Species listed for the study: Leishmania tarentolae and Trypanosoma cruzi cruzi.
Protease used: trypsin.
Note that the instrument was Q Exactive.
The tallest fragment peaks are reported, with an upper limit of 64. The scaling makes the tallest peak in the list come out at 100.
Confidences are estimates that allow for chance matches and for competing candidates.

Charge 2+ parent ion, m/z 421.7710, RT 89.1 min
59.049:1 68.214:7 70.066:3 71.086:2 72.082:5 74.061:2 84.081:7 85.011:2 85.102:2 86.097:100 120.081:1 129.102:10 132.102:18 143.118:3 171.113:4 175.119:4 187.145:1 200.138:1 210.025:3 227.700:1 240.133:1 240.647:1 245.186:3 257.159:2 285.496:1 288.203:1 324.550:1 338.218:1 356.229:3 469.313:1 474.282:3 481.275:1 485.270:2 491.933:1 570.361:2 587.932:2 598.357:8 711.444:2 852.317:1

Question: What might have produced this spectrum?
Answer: LGAKVELL
Confidence in the match: high, 95%

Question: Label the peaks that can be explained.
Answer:
y1: 132.102
y2: 245.186
b2: 171.113
b5: 469.313
b6: 598.357
b7: 711.444
b7^2+: 356.229
a2: 143.118
a6: 570.361
internal AK: 200.138
internal GAK: 257.159
immonium V: 72.082
immonium K-NH3: 84.081
immonium L/I: 86.097

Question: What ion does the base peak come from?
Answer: m/z 86.097: immonium L/I, the immonium ion of leucine or isoleucine.

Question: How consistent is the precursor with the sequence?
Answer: The mass error is +0.2 ppm, as the calculated m/z is 421.7709.

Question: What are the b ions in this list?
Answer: b2, b5, b6 and b7.

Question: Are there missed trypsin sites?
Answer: Count: 1. Location: after K4.